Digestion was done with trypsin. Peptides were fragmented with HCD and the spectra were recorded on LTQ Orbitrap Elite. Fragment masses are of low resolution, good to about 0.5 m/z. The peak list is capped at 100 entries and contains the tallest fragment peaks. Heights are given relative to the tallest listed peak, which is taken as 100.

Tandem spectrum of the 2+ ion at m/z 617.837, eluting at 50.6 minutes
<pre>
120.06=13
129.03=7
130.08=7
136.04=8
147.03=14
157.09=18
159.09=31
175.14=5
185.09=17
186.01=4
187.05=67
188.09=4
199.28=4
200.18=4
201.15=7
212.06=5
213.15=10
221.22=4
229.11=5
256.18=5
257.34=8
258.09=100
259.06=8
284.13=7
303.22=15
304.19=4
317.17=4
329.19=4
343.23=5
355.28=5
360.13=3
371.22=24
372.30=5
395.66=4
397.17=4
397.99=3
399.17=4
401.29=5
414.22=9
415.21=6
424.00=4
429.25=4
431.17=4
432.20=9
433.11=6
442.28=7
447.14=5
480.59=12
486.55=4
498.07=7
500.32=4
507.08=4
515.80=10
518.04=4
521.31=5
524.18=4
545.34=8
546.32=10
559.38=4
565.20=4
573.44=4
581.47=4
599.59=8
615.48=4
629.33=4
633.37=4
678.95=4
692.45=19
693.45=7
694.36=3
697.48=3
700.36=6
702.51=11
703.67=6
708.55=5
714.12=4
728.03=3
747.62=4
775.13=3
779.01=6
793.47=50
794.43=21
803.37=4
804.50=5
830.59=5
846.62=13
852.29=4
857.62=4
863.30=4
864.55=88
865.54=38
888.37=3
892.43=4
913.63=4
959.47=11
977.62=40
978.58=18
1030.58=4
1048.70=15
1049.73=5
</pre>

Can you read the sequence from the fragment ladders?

Converting the precursor at m/z 617.837 (2+) to neutral mass gives 1233.659 Da.

Stepping through the y ions from the C-terminus, beginning from water plus a proton (19.018):
y1 147.03: +128.01 = K/Q
y ion 303.22: +156.19 = a gap consistent with R, or G + V
y ion 432.20: +128.98 = E
y ion 545.34: +113.14 = L/I
y ion 692.45: +147.11 = F
y ion 793.47: +101.02 = T
y ion 864.55: +71.08 = A
y ion 977.62: +113.07 = L/I
y ion 1048.70: +71.08 = A
From the final y ion to the whole peptide (MH+): 185.97 = a gap consistent with W, or A + D, or E + G, or S + V

For the b series, read from the N-terminus and start from a proton (1.007):
b ion 187.05: +186.04 = a gap consistent with W, or A + D, or E + G, or S + V
b ion 258.09: +71.04 = A
b ion 371.22: +113.13 = L/I
b ion 442.28: +71.06 = A
b ion 803.37: +361.09 = a gap, not read here

These singly charged ions give only part of the sequence: [186.04 Da]ALATFLE[156.19 Da](K/Q). L is written for L/I.

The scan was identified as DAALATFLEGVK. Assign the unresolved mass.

DA weighs 186.064, for the gap of 186.04.
GV weighs 156.090, for the gap of 156.19.
Total: 1233.661 Da calculated, 1233.659 Da from the precursor.

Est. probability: 99%
Peak assignments: {"120.06": "immonium F", "147.03": "y1", "159.09": "a2", "187.05": "b2", "258.09": "b3", "303.22": "y3", "343.23": "a4", "371.22": "b4", "372.30": "b4 M+1", "414.22": "a5 or y4-H2O", "432.20": "y4", "442.28": "b5", "515.80": "y10-H2O(2+)", "545.34": "y5", "692.45": "y6", "693.45": "y6 M+1", "793.47": "y7", "794.43": "y7 M+1", "803.37": "b8", "864.55": "y8", "865.54": "y8 M+1", "977.62": "y9", "978.58": "y9 M+1", "1030.58": "y10-H2O", "1048.70": "y10", "1049.73": "y10 M+1"}